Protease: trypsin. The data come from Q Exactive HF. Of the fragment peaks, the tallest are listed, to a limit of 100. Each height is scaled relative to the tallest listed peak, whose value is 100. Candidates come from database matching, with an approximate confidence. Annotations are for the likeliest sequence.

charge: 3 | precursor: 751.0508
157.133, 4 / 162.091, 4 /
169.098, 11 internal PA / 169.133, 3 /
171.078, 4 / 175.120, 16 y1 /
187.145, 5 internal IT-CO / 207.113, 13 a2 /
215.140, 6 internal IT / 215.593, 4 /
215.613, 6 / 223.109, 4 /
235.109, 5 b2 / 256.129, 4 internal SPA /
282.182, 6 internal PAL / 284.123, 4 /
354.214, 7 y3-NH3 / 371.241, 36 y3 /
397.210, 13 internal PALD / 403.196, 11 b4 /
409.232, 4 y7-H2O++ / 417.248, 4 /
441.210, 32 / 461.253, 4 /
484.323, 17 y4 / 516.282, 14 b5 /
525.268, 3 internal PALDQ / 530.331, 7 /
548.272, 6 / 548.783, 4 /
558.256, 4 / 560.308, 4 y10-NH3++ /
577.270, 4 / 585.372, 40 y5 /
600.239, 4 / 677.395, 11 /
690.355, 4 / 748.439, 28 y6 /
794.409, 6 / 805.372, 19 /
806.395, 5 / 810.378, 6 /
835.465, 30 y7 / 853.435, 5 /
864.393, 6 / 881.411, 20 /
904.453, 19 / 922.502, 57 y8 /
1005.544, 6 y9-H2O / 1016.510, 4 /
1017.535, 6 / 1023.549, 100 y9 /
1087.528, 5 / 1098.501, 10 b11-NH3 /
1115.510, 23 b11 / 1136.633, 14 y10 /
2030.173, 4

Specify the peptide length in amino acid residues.
Residues: 21.

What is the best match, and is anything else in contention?
FSPALDQNGNAITSSYTLPVR (secure, 99%)

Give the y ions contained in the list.
y1, y3, y4, y5, y6, y7, y8, y9 and y10.

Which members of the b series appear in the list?
b2, b4, b5 and b11.

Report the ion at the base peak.
The peak at m/z 1023.549 is the ion y9, which here means the last 9 residues (TSSYTLPVR), charge 1+.

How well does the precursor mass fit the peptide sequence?
Against the calculated m/z of 751.0500, the error is +1.1 ppm.